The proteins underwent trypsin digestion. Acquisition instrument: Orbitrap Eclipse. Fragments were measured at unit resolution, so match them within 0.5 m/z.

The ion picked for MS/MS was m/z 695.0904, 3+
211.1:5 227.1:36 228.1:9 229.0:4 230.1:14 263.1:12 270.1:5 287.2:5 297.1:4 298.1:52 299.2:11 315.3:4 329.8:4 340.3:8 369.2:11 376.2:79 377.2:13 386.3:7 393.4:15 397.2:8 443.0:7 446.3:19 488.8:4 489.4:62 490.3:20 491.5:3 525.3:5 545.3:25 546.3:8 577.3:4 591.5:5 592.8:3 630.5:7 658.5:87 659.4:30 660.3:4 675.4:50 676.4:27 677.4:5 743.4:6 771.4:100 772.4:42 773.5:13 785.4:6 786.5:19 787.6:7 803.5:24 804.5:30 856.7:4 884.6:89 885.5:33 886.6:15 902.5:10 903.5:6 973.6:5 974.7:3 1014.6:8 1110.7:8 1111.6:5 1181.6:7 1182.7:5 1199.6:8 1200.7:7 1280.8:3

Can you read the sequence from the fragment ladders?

With m/z 695.0904 and charge 3+, the precursor has a neutral mass of 2082.249 Da.

Reading the y ions from the C-terminus, with water plus a proton (19.018) as the start:
y1 376.2: +357.2 = K(+229.16)
y2 489.4: +113.2 = L/I
y3 675.4: +186.0 = W
y4 803.5: +128.1 = Q
y5 902.5: +99.0 = V
y6 973.6: +71.1 = A
y8 1199.6: +226.0 = a mass that would fit E + P, or L/I + L/I
Beyond the last y ion, up to the whole peptide (MH+): 883.7 = a gap of unknown composition

b series | from N-terminus | start H+ (1.007):
b2 446.3: +445.3 = a mass that would fit D + T, or E + S, after taking off the terminal +229.16
b3 545.3: +99.0 = V
b4 658.5: +113.2 = L/I
b5 771.4: +112.9 = L/I
b6 884.6: +113.2 = L/I
b8 1110.7: +226.1 = a mass that would fit E + P, or L/I + L/I
b9 1181.6: +70.9 = A
b10 1280.8: +99.2 = V

These singly charged ions give only part of the sequence: (445.3 Da)VLLL(226.1 Da)AVQWLK[+229.1629]. Read L as L or I.

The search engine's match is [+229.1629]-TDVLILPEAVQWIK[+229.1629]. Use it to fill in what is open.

The gap of 445.3 is [+229.1629]-TD, calculated 445.238.
The gap of 226.1 is PE, calculated 226.095.
Total: 2082.249 Da calculated, 2082.249 Da from the precursor.

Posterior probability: 0.99
Ion assignments: 376.2 is y1 +K[+229.1629]; 489.4 is y2 +I; 675.4 is y3 +W; 803.5 is y4 +Q; 902.5 is y5 +V; 973.6 is y6 +A; 1199.6 is y8 +PE; 446.3 is b2 +[+229.1629]-TD; 545.3 is b3 +V; 658.5 is b4 +L; 771.4 is b5 +I; 884.6 is b6 +L; 1110.7 is b8 +PE; 1181.6 is b9 +A; 1280.8 is b10 +V; 785.4 is y4-H2O; 786.5 is y4-NH3; 630.5 is a4; 377.2 is y1 M+1; 490.3 is y2 M+1; 546.3 is b3 M+1; 659.4 is b4 M+1; 676.4 is y3 M+1; 772.4 is b5 M+1; 787.6 is y4-NH3 M+1; 885.5 is b6 M+1; 903.5 is y5 M+1; 974.7 is y6 M+1; 1111.6 is b8 M+1; 1200.7 is y8 M+1